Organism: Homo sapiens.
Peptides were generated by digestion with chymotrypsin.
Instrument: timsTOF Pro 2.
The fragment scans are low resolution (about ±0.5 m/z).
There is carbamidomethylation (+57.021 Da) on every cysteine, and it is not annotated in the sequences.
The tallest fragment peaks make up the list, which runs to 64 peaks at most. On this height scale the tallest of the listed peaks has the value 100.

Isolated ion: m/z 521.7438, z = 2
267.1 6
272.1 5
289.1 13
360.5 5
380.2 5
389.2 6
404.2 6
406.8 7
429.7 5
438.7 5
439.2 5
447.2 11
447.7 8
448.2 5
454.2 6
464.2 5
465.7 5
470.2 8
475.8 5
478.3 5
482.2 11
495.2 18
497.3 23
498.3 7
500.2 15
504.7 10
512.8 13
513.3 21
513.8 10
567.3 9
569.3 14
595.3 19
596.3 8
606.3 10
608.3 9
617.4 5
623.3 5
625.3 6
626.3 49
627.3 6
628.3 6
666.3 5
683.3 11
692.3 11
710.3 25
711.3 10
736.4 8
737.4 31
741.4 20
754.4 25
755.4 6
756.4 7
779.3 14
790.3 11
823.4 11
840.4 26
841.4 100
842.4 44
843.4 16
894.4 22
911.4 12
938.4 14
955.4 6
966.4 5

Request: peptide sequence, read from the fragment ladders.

The precursor ion (m/z 521.7438, charge 2+) has a neutral mass of 1041.473 Da.

From a start of water plus a proton (19.018), the y ions read from the C-terminal end:
y? 497.3: +478.3 = an unread stretch
y? 626.3: +129.0 = E
y? 754.4: +128.1 = K/Q
y? 841.4: +87.0 = S
y? 955.4: +114.0 = N
Remainder from the last y ion to MH+: 87.1 = S

b-ion ladder, read starting at the N-terminus, from a single proton (1.007):
b? 289.1: +288.1 = a gap that may be C(+57.02) + K/Q (this step gives no order)
b? 683.3: +394.2 = an unread stretch
b? 911.4: +228.1 = a gap that may be D + L/I, or E + V, or M + P, or N + N (this step gives no order)
The whole peptide (MH+ - H2O) lies 113.1 above the last b ion, matching L/I

b 683.3 plus y 497.3 differs from the neutral mass plus two protons by 137.1 = H

These steps get as far as SNS(K/Q)EH<gap 228.1>L, leaving the gaps open. L stands for leucine or isoleucine, which have the same mass.

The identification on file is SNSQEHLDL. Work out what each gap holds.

The gap of 228.1 is LD, calculated 228.111.
The whole peptide comes to 1041.473 Da, against 1041.473 measured.

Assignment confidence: 99%
Identified fragments:
  272.1 b3-NH3
  289.1 b3
  389.2 a4
  478.3 y8 2+
  497.3 y4
  498.3 y4 13C
  512.8 precursor-H2O 2+
  608.3 y5-H2O
  626.3 y5
  627.3 y5 13C
  666.3 b6-NH3
  683.3 b6
  736.4 y6-H2O
  737.4 y6-NH3
  754.4 y6
  755.4 y6 13C
  779.3 b7-NH3
  823.4 y7-H2O
  841.4 y7
  842.4 y7 13C
  894.4 b8-NH3
  911.4 b8
  938.4 y8-NH3
  955.4 y8